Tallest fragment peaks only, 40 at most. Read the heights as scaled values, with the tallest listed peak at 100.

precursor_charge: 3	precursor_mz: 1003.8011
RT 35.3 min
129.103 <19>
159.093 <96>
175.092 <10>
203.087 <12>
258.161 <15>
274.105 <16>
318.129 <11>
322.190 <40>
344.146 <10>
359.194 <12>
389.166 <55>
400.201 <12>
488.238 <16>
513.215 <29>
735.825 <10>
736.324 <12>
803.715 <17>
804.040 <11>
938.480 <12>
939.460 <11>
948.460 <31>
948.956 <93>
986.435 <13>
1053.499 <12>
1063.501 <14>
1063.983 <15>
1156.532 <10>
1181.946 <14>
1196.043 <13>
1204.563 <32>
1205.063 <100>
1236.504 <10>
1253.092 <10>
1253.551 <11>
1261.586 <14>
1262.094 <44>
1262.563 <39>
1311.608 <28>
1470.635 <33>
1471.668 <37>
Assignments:
y2	322.190
y8	986.435
y12	1470.635
y12++	735.825
y16++	948.460
y20++	1204.563
y21++	1261.586
b2	203.087
b3	389.166
b4	488.238
y16-H2O++	939.460
y20-NH3++	1196.043
a2	175.092
internal-MW	318.129
internal-WVN	400.201
internal-PWND	513.215
W immonium	159.093
y12++ 13C	736.324
Proposed peptides: {"AMWVNPWNDPSIKPHSYAAYEDDFR": "90%"}
Modifications: none
Intensity explained: 45%
Protein match: Menaquinol oxidoreductase (C3Y92_18535, A0A4P6HPB2)
Residues: 295-319
Precursor neutral mass: 3008.381 Da

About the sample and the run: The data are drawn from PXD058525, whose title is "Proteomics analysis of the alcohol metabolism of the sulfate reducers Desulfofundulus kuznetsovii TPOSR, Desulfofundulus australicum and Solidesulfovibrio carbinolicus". Proteins were proteolysed with trypsin. Precursors were fragmented using HCD; instrument: Orbitrap Exploris 480.